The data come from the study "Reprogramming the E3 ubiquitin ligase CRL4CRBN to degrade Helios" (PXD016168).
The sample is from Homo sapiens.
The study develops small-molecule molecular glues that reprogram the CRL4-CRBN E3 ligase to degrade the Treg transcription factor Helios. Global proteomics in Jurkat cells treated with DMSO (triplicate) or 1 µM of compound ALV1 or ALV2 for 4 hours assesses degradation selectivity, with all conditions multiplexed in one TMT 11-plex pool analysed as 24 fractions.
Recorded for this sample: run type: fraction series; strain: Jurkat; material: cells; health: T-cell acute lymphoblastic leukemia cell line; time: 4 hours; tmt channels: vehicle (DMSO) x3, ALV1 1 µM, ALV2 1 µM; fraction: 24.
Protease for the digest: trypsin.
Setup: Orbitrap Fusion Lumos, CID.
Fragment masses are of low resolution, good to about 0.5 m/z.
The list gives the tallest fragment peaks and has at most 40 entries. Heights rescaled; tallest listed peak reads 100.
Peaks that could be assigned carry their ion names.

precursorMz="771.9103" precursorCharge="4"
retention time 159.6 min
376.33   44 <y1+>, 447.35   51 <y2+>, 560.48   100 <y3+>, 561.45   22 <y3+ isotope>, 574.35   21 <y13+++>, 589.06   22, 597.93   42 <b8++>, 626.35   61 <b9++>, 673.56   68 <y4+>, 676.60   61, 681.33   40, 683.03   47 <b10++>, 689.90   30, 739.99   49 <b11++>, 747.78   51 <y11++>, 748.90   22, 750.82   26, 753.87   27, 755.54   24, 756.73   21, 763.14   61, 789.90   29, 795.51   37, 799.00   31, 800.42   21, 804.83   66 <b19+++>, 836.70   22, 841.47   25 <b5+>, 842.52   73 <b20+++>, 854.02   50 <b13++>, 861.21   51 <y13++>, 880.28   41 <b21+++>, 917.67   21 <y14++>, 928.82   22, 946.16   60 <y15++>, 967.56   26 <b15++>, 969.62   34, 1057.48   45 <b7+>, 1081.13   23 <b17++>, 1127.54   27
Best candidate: [+229.1629]-GDFYESEHGINIDLNINNHLIAK[+229.1629]
How sure: almost certain
Modifications: a TMT 6/10/11-plex tag on the N-terminus and a TMT 6/10/11-plex tag on K23
Formula: C132[13C]8H216N34[15N]2O42
Monoisotopic mass: 3083.6082 Da
Precursor error: +1.3 ppm
Share of listed intensity explained: 65%
Backbone bonds with an ion: 14 of 22
Protein match: Protein SON (SON, P18583)
Protein's organism: Homo sapiens
Neutral mass: 3083.612 Da
Residues the ladder does not order: G1-E5, S6-E7, L14-N15, I16-N17, N18-H19